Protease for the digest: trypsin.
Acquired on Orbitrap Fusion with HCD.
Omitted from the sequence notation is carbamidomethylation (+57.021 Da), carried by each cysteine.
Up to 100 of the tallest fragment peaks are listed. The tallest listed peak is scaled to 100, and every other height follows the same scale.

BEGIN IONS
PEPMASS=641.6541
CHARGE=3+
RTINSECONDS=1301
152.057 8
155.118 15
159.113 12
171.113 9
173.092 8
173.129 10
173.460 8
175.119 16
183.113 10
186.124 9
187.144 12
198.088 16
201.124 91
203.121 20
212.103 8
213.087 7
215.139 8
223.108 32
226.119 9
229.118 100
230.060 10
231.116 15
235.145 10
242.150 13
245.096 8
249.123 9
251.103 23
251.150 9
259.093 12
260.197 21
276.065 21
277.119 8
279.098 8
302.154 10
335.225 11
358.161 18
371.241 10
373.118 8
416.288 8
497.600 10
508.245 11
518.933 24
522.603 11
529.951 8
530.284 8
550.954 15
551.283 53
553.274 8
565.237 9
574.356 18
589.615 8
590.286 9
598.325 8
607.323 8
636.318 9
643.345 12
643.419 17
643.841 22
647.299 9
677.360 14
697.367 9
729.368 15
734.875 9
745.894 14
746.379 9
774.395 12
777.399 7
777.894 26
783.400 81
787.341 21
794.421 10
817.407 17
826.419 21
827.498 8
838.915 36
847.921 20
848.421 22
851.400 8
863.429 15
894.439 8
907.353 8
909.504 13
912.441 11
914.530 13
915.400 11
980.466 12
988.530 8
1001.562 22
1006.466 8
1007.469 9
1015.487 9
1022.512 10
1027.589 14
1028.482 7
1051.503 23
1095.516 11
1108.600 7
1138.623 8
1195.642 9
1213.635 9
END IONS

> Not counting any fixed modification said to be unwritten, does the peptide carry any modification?
No, none to report.

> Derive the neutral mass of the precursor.
Taking the proton mass 1.00728 off the m/z and then multiplying by 3 gives 1921.940 Da.

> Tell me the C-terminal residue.
Lysine (K)

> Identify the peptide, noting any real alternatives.
  VEEPDSAGHSSGPVSAGVIK	almost certain

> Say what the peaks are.
229.118 is b_2 | 201.124 is a_2 | 783.400 is y_17 2+ | 838.915 is y_18-H2O 2+ | 848.421 is y_18 2+ 13C | 1001.562 is y_11 | 260.197 is y_2 | 847.921 is y_18 2+ | 358.161 is b_3 | 574.356 is y_6 | 677.360 is y_15 2+ | 914.530 is y_10 | 774.395 is y_17-H2O 2+ | 522.603 is y_17 3+ | 912.441 is y_19 2+ | 734.875 is y_16 2+ | 1195.642 is y_13 | 565.237 is int. PDSAGH | 827.498 is y_9 | 598.325 is y_13 2+ | 416.288 is y_4 | 1138.623 is y_12